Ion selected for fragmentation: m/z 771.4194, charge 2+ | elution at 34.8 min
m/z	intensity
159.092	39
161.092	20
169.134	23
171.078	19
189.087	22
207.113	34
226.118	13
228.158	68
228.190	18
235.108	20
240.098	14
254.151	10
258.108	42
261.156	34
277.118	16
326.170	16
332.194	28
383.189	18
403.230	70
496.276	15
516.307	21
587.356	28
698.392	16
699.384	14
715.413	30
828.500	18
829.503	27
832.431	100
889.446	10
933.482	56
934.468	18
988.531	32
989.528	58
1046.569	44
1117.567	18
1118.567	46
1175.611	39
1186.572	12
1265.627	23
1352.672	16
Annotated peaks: 832.431 y8, 933.482 y9, 1046.569 y10, 1175.611 y11, 496.276 b5, 254.151 internal GPV, 326.170 internal PVE
What it could be:
  IGPVEITPGPVYSGR | good, 90%
PTMs: none
Calculated monoisotopic mass: 1540.8249 Da
Cleavages seen: 4 of 14
Probable co-eluting peptide: TSSFEC(cam)IQAIAANK/2 at m/z 770.38, with 189.087 b2, 261.156 y2, 332.194 y3, 403.230 y4, 587.356 y6, 715.413 y7, 828.500 y8, 988.531 y9, 1117.567 y10

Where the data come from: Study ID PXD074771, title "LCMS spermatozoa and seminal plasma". Species of origin: Equus caballus. The protease here was trypsin. Mass spectrometer Q Exactive HF, fragmentation HCD.